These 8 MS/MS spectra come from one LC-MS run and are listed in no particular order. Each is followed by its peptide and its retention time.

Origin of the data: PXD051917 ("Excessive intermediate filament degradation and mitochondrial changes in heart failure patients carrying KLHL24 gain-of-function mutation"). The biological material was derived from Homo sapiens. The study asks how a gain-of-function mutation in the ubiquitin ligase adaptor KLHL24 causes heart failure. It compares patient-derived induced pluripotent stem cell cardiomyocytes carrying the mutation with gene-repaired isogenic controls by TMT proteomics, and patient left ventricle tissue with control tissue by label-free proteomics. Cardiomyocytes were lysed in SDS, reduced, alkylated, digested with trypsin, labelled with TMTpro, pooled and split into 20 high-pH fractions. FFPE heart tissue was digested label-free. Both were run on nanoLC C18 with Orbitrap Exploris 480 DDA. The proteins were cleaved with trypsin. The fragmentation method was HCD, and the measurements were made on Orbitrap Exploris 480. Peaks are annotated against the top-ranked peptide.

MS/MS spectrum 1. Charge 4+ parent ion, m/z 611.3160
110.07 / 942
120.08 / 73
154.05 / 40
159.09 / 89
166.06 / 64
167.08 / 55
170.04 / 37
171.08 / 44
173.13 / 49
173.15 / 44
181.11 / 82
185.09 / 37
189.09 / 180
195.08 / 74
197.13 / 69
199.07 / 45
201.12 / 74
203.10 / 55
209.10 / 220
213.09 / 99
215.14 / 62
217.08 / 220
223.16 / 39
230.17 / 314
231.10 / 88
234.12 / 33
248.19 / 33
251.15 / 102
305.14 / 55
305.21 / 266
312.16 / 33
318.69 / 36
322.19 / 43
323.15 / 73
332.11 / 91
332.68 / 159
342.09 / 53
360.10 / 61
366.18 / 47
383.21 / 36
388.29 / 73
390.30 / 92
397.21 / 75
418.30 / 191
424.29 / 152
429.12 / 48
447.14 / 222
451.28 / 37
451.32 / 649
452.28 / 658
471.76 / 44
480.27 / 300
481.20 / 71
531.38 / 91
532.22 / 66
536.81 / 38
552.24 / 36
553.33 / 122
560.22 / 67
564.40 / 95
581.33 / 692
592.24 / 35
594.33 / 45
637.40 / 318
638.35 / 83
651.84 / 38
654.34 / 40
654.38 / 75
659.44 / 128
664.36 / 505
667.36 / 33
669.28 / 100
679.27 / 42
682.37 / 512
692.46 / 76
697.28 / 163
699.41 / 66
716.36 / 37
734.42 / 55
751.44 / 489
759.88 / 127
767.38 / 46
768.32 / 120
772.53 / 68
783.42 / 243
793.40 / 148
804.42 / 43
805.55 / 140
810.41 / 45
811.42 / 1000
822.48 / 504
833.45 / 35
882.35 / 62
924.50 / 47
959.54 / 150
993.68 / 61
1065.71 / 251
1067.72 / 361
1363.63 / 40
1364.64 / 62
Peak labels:
451.32 → y1 +K[+304.2071]
637.40 → y2 +W
751.44 → y3 +N
822.48 → y4 +A
959.54 → y5 +H
480.27 → y5^2+
536.81 → y6^2+ +I
594.33 → y7^2+ +D
651.84 → y8^2+ +D
716.36 → y9^2+ +E
759.88 → y10^2+ +S
452.28 → b1 +[+304.2071]-F
581.33 → b2 +E
682.37 → b3 +T
811.42 → b4 +E
924.50 → b5 +I
734.42 → y3-NH3
471.76 → y5-NH3^2+
664.36 → b3-H2O
793.40 → b4-H2O
424.29 → a1
553.33 → a2
654.38 → a3
783.42 → a4
173.13 → int(IS-CO)
181.11 → int(HA-CO)
189.09 → int(SE-CO)
199.07 → int(SE-H2O)
201.12 → int(IS)
203.10 → int(ET-CO)
209.10 → int(HA)
213.09 → int(ET-H2O)
217.08 → int(SE)
223.16 → int(IH-CO)
231.10 → int(ET)
251.15 → int(IH)
322.19 → int(IHA)
323.15 → int(HAN)
332.11 → int(SED)
342.09 → int(EDD-H2O)
360.10 → int(EDD)
366.18 → int(DIH)
447.14 → int(SEDD)
481.20 → int(DDIH)
110.07 → imm. H
120.08 → imm. F
159.09 → imm. W
305.21 → cleaved tag
First choice: [+304.2071]-FETEISEDDIHANWK[+304.2071] [near certain, 99%]
Elution time: 99.1 minutes

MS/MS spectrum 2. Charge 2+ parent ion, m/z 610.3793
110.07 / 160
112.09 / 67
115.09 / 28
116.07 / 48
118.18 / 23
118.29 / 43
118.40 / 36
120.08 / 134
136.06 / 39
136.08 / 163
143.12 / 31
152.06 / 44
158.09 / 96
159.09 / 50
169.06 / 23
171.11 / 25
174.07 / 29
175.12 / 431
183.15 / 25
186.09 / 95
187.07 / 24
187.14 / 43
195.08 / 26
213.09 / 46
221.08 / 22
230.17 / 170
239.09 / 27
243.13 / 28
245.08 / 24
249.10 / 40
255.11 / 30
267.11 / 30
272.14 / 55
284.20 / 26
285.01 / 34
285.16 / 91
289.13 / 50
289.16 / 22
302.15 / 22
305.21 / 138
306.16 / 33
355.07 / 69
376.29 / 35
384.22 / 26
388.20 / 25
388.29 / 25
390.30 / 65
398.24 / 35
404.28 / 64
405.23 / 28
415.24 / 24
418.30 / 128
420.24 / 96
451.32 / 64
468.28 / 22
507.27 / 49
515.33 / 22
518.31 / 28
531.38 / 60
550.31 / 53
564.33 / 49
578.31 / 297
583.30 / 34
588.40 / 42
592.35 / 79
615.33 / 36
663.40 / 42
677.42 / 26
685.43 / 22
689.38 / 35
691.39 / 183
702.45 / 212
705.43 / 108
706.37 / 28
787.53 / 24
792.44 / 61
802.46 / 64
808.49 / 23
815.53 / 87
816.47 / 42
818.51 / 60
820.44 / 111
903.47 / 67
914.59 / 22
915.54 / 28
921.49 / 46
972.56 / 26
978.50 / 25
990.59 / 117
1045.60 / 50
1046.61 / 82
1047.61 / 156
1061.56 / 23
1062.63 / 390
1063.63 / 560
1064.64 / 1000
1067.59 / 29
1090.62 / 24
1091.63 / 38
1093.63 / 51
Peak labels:
175.12 → y1 +R
306.16 → y2 +M
405.23 → y3 +V
518.31 → y4 +I
689.38 → y6 +GN
802.46 → y7 +L
418.30 → b1 +[+304.2071]-I
531.38 → b2 +L
588.40 → b3 +G
702.45 → b4 +N
815.53 → b5 +I
914.59 → b6 +V
158.09 → y1-NH3
289.13 → y2-NH3
388.20 → y3-NH3
615.33 → y5-NH3
390.30 → a1
787.53 → a5
112.09 → imm. R-NH3
305.21 → cleaved tag
First choice: [+304.2071]-ILGNIVMR [near certain, 99%]
Elution time: 104.5 minutes

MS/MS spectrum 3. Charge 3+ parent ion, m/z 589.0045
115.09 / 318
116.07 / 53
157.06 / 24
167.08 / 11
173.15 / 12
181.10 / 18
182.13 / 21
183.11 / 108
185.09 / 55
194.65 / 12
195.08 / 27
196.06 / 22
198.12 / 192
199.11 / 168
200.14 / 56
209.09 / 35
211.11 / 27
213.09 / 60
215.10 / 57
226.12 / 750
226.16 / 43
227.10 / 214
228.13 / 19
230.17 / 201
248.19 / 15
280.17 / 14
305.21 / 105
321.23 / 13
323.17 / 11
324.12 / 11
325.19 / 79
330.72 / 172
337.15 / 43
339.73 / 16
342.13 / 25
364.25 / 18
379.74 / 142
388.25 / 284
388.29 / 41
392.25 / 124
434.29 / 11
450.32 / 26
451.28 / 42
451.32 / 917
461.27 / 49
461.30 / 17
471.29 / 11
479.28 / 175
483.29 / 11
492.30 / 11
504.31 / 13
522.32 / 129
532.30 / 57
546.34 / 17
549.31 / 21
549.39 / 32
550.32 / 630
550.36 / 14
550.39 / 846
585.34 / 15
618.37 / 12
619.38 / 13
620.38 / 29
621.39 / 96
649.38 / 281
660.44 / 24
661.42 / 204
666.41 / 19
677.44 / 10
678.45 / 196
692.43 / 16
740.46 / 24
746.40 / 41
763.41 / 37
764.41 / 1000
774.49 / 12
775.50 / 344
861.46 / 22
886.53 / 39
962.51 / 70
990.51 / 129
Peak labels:
451.32 → y1 +K[+304.2071]
226.16 → y1^2+
550.39 → y2 +V
678.45 → y3 +Q
339.73 → y3^2+
775.50 → y4 +P
388.25 → y4^2+
392.25 → b1 +[+304.2071]-S
479.28 → b2 +S
550.32 → b3 +A
649.38 → b4 +V
764.41 → b5 +D
861.46 → b6 +P
990.51 → b7 +E
434.29 → y1-NH3
660.44 → y3-H2O
661.42 → y3-NH3
379.74 → y4-NH3^2+
886.53 → y5-H2O
492.30 → y6-H2O^2+
461.27 → b2-H2O
532.30 → b3-H2O
746.40 → b5-H2O
364.25 → a1
451.28 → a2
522.32 → a3
621.39 → a4
962.51 → a7
185.09 → int(DP-CO)
198.12 → int(PQ-CO)
199.11 → int(PE-CO)
200.14 → int(QV-CO)
209.09 → int(PE-H2O)
213.09 → int(DP)
215.10 → int(VD)
226.12 → int(PQ)
227.10 → int(PE)
228.13 → int(QV)
324.12 → int(DPE-H2O)
325.19 → int(PQV)
342.13 → int(DPE)
305.21 → cleaved tag
First choice: [+304.2071]-SSAVDPEPQVK[+304.2071] [near certain, 99%]
Elution time: 72.0 minutes

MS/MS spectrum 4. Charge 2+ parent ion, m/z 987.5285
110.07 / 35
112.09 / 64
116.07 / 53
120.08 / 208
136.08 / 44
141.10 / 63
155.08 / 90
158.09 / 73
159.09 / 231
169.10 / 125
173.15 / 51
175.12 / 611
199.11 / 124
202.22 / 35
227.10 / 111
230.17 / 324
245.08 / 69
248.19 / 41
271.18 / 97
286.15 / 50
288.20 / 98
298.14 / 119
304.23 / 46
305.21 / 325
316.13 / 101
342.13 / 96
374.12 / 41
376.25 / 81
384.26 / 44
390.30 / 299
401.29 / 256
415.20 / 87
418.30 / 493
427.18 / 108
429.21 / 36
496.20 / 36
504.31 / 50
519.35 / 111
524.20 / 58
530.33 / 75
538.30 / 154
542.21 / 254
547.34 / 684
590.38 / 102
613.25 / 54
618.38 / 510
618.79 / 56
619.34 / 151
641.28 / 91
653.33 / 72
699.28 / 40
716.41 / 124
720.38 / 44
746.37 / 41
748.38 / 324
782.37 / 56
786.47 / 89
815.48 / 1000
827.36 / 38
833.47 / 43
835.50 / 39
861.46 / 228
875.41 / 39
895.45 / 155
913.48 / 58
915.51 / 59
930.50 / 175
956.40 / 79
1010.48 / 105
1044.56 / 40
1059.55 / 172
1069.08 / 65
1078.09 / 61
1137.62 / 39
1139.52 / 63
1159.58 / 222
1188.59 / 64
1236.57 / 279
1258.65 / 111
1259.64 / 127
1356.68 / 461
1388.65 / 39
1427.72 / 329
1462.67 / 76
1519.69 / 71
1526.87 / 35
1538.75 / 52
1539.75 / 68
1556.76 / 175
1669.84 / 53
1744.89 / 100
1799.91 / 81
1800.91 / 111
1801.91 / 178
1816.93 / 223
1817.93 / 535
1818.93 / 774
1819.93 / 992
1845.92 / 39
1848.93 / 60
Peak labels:
175.12 → y1 +R
288.20 → y2 +L
401.29 → y3 +I
530.33 → y4 +E
716.41 → y5 +W
815.48 → y6 +V
930.50 → y7 +D
1059.55 → y8 +E
1188.59 → y9 +E
1356.68 → y11 +PA
1427.72 → y12 +A
1556.76 → y13 +E
418.30 → b1 +[+304.2071]-L
547.34 → b2 +E
618.38 → b3 +A
786.47 → b5 +PA
915.51 → b6 +E
1044.56 → b7 +E
1159.58 → b8 +D
1258.65 → b9 +V
158.09 → y1-NH3
271.18 → y2-NH3
384.26 → y3-NH3
913.48 → y7-NH3
1538.75 → y13-H2O
390.30 → a1
519.35 → a2
590.38 → a3
141.10 → int(AP-CO)
169.10 → int(AP)
245.08 → int(ED)
286.15 → int(VW)
298.14 → int(EAP)
316.13 → int(WE)
374.12 → int(EED)
415.20 → int(VWE)
427.18 → int(PAEE)
429.21 → int(WEI)
542.21 → int(PAEED)
641.28 → int(PAEEDV)
112.09 → imm. R-NH3
159.09 → imm. W
305.21 → cleaved tag
1539.75 → y13-H2O isotope
First choice: [+304.2071]-LEAPAEEDVWEILR [near certain, 99%]
Elution time: 127.6 minutes

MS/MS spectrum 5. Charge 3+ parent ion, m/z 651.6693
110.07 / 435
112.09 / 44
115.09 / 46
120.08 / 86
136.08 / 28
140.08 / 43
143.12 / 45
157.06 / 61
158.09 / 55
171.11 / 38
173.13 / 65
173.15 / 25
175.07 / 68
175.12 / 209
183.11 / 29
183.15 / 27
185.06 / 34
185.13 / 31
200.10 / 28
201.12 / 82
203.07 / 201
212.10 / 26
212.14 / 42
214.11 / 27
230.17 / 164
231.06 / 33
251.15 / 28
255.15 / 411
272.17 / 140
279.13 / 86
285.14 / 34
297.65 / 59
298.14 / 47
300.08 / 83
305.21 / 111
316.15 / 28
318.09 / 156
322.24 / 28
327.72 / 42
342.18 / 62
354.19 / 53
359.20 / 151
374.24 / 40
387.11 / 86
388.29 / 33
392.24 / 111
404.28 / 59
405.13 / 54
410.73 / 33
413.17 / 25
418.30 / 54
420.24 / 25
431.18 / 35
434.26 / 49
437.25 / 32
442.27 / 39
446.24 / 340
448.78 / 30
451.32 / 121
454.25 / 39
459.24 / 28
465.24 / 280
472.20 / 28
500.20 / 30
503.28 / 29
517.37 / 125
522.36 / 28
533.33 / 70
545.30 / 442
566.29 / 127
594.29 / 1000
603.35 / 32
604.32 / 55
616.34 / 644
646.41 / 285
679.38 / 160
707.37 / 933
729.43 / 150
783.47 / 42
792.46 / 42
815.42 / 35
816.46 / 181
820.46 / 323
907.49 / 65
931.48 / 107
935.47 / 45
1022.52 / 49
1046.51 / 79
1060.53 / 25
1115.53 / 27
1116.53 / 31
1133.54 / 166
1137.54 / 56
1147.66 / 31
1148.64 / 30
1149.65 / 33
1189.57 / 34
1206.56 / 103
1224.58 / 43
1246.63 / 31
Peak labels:
175.12 → y1 +R
272.17 → y2 +P
359.20 → y3 +S
446.24 → y4 +S
545.30 → y5 +V
616.34 → y6 +A
729.43 → y7 +L
816.46 → y8 +S
931.48 → y9 +D
1046.51 → y10 +D
1133.54 → y11 +S
1246.63 → y12 +L
465.24 → b1 +[+304.2071]-C[+57.0215]
594.29 → b2 +E
707.37 → b3 +L
820.46 → b4 +L
907.49 → b5 +S
1022.52 → b6 +D
1137.54 → b7 +D
1224.58 → b8 +S
158.09 → y1-NH3
255.15 → y2-NH3
342.18 → y3-NH3
1115.53 → y11-H2O
1206.56 → b8-H2O
437.25 → a1
566.29 → a2
679.38 → a3
792.46 → a4
143.12 → int(AV-CO)
157.06 → int(SS-H2O)
171.11 → int(AV)
173.13 → int(LS-CO)
175.07 → int(SS)
183.11 → int(LS-H2O)
185.06 → int(SD-H2O)
185.13 → int(LA)
201.12 → int(LS)
203.07 → int(SD)
231.06 → int(DD)
298.14 → int(LSD-H2O)
300.08 → int(SDD-H2O)
316.15 → int(LSD)
318.09 → int(SDD)
405.13 → int(SDDS)
431.18 → int(LSDD)
112.09 → imm. R-NH3
305.21 → cleaved tag
1116.53 → y11-H2O isotope
First choice: [+304.2071]-C[+57.0215]ELLSDDSLAVSSPR [near certain, 99%]
Elution time: 93.3 minutes

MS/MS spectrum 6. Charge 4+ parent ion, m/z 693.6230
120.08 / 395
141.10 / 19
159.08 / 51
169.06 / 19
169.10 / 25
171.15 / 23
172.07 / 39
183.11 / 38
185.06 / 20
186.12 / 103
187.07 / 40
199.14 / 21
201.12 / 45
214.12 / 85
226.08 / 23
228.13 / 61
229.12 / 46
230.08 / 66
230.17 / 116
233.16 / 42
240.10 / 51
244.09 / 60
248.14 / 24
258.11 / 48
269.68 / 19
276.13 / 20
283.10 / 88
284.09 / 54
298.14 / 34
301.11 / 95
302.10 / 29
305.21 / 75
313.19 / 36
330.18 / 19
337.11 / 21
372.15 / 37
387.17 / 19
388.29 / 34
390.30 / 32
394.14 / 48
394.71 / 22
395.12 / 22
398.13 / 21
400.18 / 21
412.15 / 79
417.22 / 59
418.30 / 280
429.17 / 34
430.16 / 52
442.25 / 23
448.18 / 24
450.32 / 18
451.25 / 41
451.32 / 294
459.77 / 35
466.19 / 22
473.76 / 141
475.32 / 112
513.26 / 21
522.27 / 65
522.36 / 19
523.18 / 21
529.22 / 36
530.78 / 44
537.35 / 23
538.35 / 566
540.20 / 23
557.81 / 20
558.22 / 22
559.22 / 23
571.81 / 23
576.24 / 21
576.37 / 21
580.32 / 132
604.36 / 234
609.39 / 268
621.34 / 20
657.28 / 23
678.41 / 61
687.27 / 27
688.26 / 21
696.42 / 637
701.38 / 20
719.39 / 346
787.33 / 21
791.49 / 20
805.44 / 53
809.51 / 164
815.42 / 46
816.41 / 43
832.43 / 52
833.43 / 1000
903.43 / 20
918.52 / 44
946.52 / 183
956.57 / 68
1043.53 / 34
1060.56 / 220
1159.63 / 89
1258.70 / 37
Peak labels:
451.32 → y1 +K[+304.2071]
538.35 → y2 +S
269.68 → y2^2+
609.39 → y3 +A
696.42 → y4 +S
809.51 → y5 +I
956.57 → y6 +F
418.30 → b1 +[+304.2071]-L
475.32 → b2 +G
604.36 → b3 +E
719.39 → b4 +D
833.43 → b5 +N
946.52 → b6 +I
1060.56 → b7 +N
1159.63 → b8 +V
1258.70 → b9 +V
678.41 → y4-H2O
791.49 → y5-H2O
701.38 → b4-H2O
815.42 → b5-H2O
816.41 → b5-NH3
1043.53 → b7-NH3
390.30 → a1
576.37 → a3
805.44 → a5
918.52 → a6
159.08 → int(SA)
169.06 → int(GE-H2O)
171.15 → int(VV-CO)
172.07 → int(GN)
183.11 → int(IS-H2O)
186.12 → int(NV-CO)
187.07 → int(GE)
199.14 → int(VV)
201.12 → int(IS)
214.12 → int(NV)
226.08 → int(NE-H2O)
228.13 → int(NI)
229.12 → int(VE)
230.08 → int(DN)
240.10 → int(EQ-H2O)
244.09 → int(NE)
248.14 → int(QF-CO)
258.11 → int(EQ)
276.13 → int(QF)
283.10 → int(EGN-H2O)
284.09 → int(GED-H2O)
301.11 → int(EGN)
302.10 → int(GED)
313.19 → int(NVV)
372.15 → int(NEQ)
400.18 → int(VEGN)
429.17 → int(GNEQ)
430.16 → int(EGNE)
120.08 → imm. F
305.21 → cleaved tag
First choice: [+304.2071]-LGEDNINVVEGNEQFISASK[+304.2071] [near certain, 99%]
Elution time: 130.1 minutes

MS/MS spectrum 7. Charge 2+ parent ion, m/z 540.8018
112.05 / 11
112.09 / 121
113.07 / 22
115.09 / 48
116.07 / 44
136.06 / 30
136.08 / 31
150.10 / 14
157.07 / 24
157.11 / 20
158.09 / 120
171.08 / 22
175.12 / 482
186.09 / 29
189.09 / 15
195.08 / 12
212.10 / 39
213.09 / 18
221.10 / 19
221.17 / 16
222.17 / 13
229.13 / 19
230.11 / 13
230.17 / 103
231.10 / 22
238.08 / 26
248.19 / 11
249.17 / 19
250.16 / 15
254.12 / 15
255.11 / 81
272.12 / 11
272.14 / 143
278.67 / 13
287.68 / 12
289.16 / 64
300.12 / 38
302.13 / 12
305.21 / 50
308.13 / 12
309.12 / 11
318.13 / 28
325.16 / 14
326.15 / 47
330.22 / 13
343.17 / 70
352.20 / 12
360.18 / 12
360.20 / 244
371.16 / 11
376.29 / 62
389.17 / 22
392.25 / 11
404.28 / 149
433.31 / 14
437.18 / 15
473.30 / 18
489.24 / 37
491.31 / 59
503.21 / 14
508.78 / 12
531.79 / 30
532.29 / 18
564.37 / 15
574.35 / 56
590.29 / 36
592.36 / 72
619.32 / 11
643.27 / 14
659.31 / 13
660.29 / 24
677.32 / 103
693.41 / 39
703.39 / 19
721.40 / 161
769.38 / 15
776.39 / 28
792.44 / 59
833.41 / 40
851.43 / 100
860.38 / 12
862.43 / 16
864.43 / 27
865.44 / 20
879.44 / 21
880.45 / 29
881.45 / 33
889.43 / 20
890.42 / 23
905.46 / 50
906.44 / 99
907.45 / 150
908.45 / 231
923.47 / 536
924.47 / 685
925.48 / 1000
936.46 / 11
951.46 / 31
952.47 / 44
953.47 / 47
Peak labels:
175.12 → y1 +R
289.16 → y2 +N
360.20 → y3 +A
489.24 → y4 +E
590.29 → y5 +T
677.32 → y6 +S
404.28 → b1 +[+304.2071]-V
491.31 → b2 +S
592.36 → b3 +T
721.40 → b4 +E
792.44 → b5 +A
157.11 → y1-H2O
158.09 → y1-NH3
272.14 → y2-NH3
343.17 → y3-NH3
659.31 → y6-H2O
660.29 → y6-NH3
473.30 → b2-H2O
574.35 → b3-H2O
703.39 → b4-H2O
376.29 → a1
564.37 → a3
693.41 → a4
531.79 → prec-H2O^2+
532.29 → prec-NH3^2+
300.12 → int(STE-H2O)
302.13 → int(TEA)
318.13 → int(STE)
389.17 → int(STEA)
112.09 → imm. R-NH3
305.21 → cleaved tag
First choice: [+304.2071]-VSTEANR [near certain, 99%]
Elution time: 41.7 minutes

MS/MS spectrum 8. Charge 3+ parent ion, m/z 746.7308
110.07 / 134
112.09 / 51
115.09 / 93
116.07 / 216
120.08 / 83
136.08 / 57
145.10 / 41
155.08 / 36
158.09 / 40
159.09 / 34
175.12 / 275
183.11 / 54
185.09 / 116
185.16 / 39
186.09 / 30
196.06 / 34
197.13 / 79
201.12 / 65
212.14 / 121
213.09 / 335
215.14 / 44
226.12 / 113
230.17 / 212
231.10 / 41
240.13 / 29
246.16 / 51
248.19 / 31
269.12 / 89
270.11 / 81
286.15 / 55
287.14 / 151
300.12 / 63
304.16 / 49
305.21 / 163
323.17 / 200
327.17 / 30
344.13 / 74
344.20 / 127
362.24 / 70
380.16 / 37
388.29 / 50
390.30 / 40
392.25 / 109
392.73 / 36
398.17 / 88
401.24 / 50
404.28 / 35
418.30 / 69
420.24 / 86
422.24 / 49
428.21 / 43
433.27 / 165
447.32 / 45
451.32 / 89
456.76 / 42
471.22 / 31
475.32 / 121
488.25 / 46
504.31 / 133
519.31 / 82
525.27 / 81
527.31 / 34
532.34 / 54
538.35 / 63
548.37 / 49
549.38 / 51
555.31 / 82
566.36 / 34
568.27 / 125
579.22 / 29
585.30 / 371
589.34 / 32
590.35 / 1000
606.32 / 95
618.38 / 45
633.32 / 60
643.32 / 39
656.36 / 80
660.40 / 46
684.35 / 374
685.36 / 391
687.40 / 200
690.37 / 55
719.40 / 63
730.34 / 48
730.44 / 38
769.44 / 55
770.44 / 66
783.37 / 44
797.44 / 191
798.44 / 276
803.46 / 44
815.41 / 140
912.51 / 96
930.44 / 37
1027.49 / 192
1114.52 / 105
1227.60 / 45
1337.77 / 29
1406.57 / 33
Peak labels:
175.12 → y1 +R
304.16 → y2 +E
488.25 → y4 +PS
585.30 → y5 +P
815.41 → y7 +MV
930.44 → y8 +D
1027.49 → y9 +P
1114.52 → y10 +S
1227.60 → y11 +L
362.24 → b1 +[+304.2071]-G
475.32 → b2 +I
590.35 → b3 +D
687.40 → b4 +P
912.51 → b6 +PQ
158.09 → y1-NH3
286.15 → y2-H2O
287.14 → y2-NH3
471.22 → y4-NH3
568.27 → y5-NH3
447.32 → a2
300.12 → int(SPD)
323.17 → int(PPQ)
344.13 → int(PDM)
422.24 → int(PPQV)
112.09 → imm. R-NH3
305.21 → cleaved tag
First choice: [+304.2071]-GIDPPQVLSPDMVPPSER [near certain, 99%]
Elution time: 103.3 minutes